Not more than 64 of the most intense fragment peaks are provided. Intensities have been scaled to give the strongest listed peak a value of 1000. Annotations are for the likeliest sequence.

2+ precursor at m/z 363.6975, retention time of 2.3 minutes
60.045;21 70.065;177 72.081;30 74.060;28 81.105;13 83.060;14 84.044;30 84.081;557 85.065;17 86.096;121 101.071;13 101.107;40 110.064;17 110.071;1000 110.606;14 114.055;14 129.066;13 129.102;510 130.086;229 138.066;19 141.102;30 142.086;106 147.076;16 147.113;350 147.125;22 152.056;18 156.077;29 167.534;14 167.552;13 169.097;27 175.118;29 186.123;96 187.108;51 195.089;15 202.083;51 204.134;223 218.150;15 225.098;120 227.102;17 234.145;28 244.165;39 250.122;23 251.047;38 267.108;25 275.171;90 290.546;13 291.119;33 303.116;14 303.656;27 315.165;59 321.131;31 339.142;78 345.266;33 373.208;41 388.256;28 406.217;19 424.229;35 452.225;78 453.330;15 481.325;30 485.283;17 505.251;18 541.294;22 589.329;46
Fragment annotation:
147.113 → y(1)+ +K
204.134 → y(2)+ +G
275.171 → y(3)+ +A
388.256 → y(4)+ +L
589.329 → y(6)+ +SN
225.098 → b(2)+ +HS
339.142 → b(3)+ +N
452.225 → b(4)+ +L
129.102 → y(1)-H2O+
130.086 → y(1)-NH3+
186.123 → y(2)-H2O+
187.108 → y(2)-NH3+
321.131 → b(3)-H2O+
505.251 → b(5)-H2O+
424.229 → a(4)+
101.071 → AG-CO internal
129.066 → AG internal
202.083 → SN internal
315.165 → SNL internal
60.045 → immonium S
84.081 → immonium K-NH3
86.096 → immonium L/I
101.107 → immonium K
110.071 → immonium H
Peptide matches:
  HSNLAGK (confidence 0.99)
Modified residues: none | Chemical formula: C30H51N11O10 | Error: -2.2 ppm | Share of listed intensity explained: 77% | Bond coverage: 6 of 6 | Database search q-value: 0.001 | Protein: Polyadenylate-binding protein 4 (PABPC4, Q13310) | Taxon: Homo sapiens | Peptide ends: one end was not made by the enzyme

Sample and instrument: Organisms in this study: Caenorhabditis elegans and Homo sapiens. Protease for the digest: trypsin. The spectra come from Q Exactive HF, and fragmentation was by HCD.